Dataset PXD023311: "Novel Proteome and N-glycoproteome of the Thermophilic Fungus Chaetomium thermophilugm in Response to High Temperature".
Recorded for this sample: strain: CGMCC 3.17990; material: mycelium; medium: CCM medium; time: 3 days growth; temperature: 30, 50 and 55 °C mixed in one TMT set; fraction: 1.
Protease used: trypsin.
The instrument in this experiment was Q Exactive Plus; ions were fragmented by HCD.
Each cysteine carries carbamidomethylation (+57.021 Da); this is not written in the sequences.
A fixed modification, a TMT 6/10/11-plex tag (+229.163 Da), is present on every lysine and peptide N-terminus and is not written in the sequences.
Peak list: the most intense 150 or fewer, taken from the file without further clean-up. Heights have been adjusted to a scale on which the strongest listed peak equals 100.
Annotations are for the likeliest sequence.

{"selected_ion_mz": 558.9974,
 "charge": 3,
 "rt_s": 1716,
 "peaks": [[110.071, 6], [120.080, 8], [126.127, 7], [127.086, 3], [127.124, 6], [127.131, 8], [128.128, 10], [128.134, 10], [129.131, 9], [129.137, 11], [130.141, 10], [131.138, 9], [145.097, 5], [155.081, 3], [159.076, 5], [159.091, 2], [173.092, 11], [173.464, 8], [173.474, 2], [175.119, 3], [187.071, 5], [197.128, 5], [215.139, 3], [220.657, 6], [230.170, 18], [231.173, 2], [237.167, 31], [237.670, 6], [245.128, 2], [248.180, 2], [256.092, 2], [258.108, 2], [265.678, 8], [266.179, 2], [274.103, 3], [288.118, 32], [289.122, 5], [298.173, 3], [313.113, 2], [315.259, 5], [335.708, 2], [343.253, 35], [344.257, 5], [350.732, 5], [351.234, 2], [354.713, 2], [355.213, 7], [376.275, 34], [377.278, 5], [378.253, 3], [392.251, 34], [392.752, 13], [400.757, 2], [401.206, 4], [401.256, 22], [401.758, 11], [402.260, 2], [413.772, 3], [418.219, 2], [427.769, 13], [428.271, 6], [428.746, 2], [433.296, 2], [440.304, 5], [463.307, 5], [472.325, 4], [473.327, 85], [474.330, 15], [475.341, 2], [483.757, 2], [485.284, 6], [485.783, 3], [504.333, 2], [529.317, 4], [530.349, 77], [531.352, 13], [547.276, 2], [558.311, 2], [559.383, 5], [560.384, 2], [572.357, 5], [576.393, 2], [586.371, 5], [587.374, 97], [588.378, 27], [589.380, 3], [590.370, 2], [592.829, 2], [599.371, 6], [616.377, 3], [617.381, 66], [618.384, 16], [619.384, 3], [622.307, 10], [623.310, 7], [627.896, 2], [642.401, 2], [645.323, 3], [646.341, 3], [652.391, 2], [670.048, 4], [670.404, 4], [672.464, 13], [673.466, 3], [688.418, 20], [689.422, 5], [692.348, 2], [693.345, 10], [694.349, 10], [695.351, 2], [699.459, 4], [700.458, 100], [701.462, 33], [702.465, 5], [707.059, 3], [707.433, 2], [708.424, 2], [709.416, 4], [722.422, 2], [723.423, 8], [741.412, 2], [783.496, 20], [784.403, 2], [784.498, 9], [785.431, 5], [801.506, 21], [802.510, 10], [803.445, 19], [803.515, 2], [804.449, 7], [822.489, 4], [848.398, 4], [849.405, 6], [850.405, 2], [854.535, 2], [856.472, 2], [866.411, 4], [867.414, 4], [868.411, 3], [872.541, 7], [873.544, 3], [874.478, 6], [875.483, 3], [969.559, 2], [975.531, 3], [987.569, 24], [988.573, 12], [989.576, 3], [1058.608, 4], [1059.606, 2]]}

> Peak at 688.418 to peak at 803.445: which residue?
The two peaks differ by 115.027; this matches aspartate (D), residue mass 115.027.

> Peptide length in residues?
It contains 12 residues.

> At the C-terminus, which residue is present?
K (lysine).

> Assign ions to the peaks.
y1 = 376.275, y2 = 473.327, y2^2 = 237.167, y3 = 530.349, y3^2 = 265.678, y4 = 617.381, y5 = 688.418, y6 = 803.445, y7 = 874.478, y8 = 975.531, b1 = 343.253, b2 = 440.304, b3 = 587.374, b4 = 700.458, b5 = 801.506, b6 = 872.541, b7 = 987.569, b8 = 1058.608, y4-18 = 599.371, y5-18 = 670.404, y5-18^2 = 335.708, y6-18 = 785.431, y7-18 = 856.472, b5-18 = 783.496, b6-18 = 854.535, b7-18 = 969.559, a1 = 315.259, a4 = 672.464, int GP-28 = 127.086, int TA-28 = 145.097, int GP = 155.081, int AS = 159.076, int TA = 173.092, int AD = 187.071, int IT-18 = 197.128, int IT = 215.139, int PF = 245.128, int DAS-18 = 256.092, int ADA = 258.108, int DAS = 274.103, int TAD = 288.118, int PFITAD = 645.323, imm(F) = 120.080, intact tag = 230.170, reporter = 126.127, reporter = 127.124, reporter = 127.131, reporter = 128.128, reporter = 128.134, reporter = 129.131, reporter = 129.137, reporter = 130.141, reporter = 131.138, intact tag 13C = 231.173, y2^2 13C = 237.670, y3^2 13C = 266.179, int TAD 13C = 289.122, b1 13C = 344.257, y1 13C = 377.278, y2 13C = 474.330, y3 13C = 531.352, b3 13C = 588.378, b3 13C2 = 589.380, y4 13C = 618.384, y4 13C2 = 619.384, a4 13C = 673.466, y5 13C = 689.422, b4 13C = 701.462, b4 13C2 = 702.465, b5-18 13C = 784.498, b5 13C = 802.510, b5 13C2 = 803.515, y6 13C = 804.449, b6 13C = 873.544, y7 13C = 875.483, b7 13C = 988.573, b7 13C2 = 989.576, b8 13C = 1059.606

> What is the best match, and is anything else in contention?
{"LPFITADASGPK": 0.99}